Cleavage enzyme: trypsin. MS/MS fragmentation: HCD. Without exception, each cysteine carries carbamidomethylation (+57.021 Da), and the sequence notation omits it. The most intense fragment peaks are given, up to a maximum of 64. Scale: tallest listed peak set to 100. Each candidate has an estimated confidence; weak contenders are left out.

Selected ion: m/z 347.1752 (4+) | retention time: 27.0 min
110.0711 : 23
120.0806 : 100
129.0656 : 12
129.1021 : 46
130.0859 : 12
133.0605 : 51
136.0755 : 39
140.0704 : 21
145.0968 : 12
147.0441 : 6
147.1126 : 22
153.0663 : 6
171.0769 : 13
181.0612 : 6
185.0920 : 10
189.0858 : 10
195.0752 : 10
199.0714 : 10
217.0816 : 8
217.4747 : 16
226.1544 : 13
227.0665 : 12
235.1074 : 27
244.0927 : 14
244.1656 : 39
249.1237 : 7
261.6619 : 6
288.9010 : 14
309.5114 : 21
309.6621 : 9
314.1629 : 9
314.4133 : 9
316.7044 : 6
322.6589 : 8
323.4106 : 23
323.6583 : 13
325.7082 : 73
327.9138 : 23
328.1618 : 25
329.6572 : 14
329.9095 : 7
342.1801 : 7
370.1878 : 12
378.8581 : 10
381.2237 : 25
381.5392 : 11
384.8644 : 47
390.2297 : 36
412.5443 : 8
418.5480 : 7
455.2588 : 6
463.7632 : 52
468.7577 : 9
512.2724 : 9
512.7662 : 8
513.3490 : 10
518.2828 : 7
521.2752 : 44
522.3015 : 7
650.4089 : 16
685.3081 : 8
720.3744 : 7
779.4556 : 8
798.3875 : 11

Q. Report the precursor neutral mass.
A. 1384.672 Da, the result of (m/z minus 1.00728) times 4.

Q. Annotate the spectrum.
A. immonium H = 110.0711, immonium F = 120.0806, y1-H2O = 129.1021, y1-NH3 = 130.0859, y1 = 147.1126, internal TD-CO = 189.0858, internal TD-H2O = 199.0714, internal TD = 217.0816, y5³⁺ = 217.4747, y2-H2O = 226.1544, b2-NH3 = 227.0665, b2 = 244.0927, y2 = 244.1656, y7³⁺ = 309.5114, y5²⁺ = 325.7082, y6-H2O²⁺ = 381.2237, y9³⁺ = 381.5392, y6²⁺ = 390.2297, y7²⁺ = 463.7632, y8-H2O²⁺ = 512.2724, y8-NH3²⁺ = 512.7662, y4 = 513.3490, y8²⁺ = 521.2752, y5 = 650.4089, y6 = 779.4556

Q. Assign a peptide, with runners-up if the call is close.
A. DQTDFEHRIPK (prob. 99%)

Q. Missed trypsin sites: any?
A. No cut occurred after R8, so the count is 1.

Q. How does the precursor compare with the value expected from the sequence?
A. Against the calculated m/z of 347.1757, the error is -1.3 ppm.